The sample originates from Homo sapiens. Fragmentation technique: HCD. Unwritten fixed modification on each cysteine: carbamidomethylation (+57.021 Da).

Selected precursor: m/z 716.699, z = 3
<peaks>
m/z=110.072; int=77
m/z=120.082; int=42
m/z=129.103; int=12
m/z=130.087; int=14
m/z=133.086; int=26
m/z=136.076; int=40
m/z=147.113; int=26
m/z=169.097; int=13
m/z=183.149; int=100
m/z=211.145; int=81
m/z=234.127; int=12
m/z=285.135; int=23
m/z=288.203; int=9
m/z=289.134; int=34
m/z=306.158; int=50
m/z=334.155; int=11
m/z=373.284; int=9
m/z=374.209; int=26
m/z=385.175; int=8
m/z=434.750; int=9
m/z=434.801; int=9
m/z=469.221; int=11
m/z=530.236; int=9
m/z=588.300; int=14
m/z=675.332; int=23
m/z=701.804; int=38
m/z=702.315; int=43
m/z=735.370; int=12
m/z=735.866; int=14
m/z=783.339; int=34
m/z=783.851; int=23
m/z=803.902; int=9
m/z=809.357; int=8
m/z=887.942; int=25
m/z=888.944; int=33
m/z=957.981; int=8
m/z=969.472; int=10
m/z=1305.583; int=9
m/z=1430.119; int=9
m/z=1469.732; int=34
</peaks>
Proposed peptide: PLYPAHPQDFHEVEDLIK
Match confidence: 0.90
Formula: C100H146N24O29; Monoisotopic mass: 2147.0688 Da; Cleavages seen: 6 of 17; Protein: Phenazine biosynthesis-like domain-containing protein (PBLD, P30039); Protein positions: 124-141; Stretches of unproven order: P1-L2, P4-A5, P7-D15
Identified fragments: y1 at 147.113 | y3 at 373.284 | y12 at 1469.732 | y12 2+ at 735.370 | y13 2+ at 803.902 | y15 2+ at 887.942 | y16 2+ at 969.472 | b2 at 211.145 | b3 at 374.209 | y1-H2O at 129.103 | y1-NH3 at 130.087 | a2 at 183.149 | internal-PA at 169.097 | internal-FH at 285.135 | internal-PAH at 306.158 | internal-YPAH at 469.221 | Imm-H at 110.072 | Imm-F at 120.082 | Imm-Y at 136.076 | y12 2+ isotope at 735.866